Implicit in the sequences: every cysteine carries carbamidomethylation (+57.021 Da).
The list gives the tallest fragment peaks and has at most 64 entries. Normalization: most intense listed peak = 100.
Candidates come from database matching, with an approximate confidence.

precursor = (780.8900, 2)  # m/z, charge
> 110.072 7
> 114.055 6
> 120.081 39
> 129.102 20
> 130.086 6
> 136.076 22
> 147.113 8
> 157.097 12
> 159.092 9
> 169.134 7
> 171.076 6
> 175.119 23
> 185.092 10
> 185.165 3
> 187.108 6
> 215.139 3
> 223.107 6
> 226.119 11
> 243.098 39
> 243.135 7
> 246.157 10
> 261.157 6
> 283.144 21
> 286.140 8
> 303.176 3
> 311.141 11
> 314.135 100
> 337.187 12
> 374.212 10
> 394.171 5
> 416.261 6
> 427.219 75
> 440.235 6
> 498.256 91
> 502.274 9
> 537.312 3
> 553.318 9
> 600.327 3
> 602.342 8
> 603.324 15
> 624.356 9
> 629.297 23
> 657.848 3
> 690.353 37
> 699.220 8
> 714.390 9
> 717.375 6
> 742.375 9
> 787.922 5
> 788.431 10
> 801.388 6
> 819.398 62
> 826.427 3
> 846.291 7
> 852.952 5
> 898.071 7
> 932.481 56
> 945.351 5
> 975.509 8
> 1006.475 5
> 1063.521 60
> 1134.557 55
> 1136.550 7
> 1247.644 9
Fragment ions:
m/z 314.135: b3
m/z 498.256: b5
m/z 427.219: b4
m/z 819.398: y7
m/z 1063.521: y9
m/z 932.481: y8
m/z 1134.557: y10
m/z 243.098: b2
m/z 690.353: y6
m/z 629.297: b6
m/z 175.119: y1
m/z 603.324: y5
m/z 374.212: y3
m/z 246.157: y2
m/z 1247.644: y11
m/z 502.274: y4
m/z 714.390: a7
m/z 742.375: b7
m/z 286.140: a3
m/z 243.135: int(IE)
m/z 801.388: y7-H2O
m/z 114.055: b1
m/z 215.139: int(IE-CO)
Candidate sequences:
1) [+42.0106]-AEALAMIESTQQAR | high
Modified residues: acetylation on the N-terminus
Formula: C64H109N19O24S
Calculated mass: 1559.7614 Da
Precursor error: +2.6 ppm
Explained intensity: 67%
Cleavages seen: 13 of 13
Source protein: Protein kinase C theta type (PRKCQ, Q04759)
Species: Homo sapiens
Order not fixed by the main ion series: none

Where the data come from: Origin (species): Homo sapiens. Fragmentation was done with HCD.